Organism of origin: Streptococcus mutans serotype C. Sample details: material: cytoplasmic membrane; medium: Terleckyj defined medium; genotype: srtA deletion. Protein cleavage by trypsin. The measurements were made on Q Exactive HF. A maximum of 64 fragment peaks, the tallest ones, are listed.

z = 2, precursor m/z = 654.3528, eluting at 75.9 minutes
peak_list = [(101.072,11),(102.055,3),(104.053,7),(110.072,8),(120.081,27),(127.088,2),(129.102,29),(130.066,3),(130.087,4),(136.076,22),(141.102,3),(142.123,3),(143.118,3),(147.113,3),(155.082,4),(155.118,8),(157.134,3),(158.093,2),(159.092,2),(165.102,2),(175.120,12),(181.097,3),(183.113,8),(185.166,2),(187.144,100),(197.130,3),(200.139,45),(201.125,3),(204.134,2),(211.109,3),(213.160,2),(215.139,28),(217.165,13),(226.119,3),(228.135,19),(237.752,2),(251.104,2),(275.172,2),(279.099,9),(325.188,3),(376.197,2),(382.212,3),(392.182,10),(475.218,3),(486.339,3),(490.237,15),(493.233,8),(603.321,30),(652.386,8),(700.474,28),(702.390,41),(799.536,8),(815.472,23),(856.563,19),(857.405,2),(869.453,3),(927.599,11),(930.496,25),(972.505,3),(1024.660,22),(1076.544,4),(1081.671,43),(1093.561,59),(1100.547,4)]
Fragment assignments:
175.120,y1+
376.197,y3+
490.237,y4+
603.321,y5+
702.390,y6+
815.472,y7+
930.496,y8+
1093.561,y9+
215.139,b2+
493.233,b4+
158.093,y1-NH3+
1076.544,y9-NH3+
197.130,b2-H2O+
475.218,b4-H2O+
187.144,a2+
185.166,int IV-CO
213.160,int IV
251.104,int YD-CO
279.099,int YD
392.182,int IYD
136.076,imm Y
Ranked matches:
* TIYDIVLNSNR	confident
Modifications: none; Error: +2.2 ppm; Share of listed intensity explained: 51%; Cleavages seen: 8 of 10; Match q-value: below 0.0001; Protein: Aminopeptidase P family protein (IGS65_009205, A0AAX1K256); Residues: 240-250; Species: Streptococcus mutans; Observed mass: 1306.691 Da
Probably mixed in: NIGPAGVTIVIVR (2+), giving b2+ 228.135, y4+ 486.339, y6+ 700.474, y7+ 799.536, y8+ 856.563, y9+ 927.599, y11+ 1081.671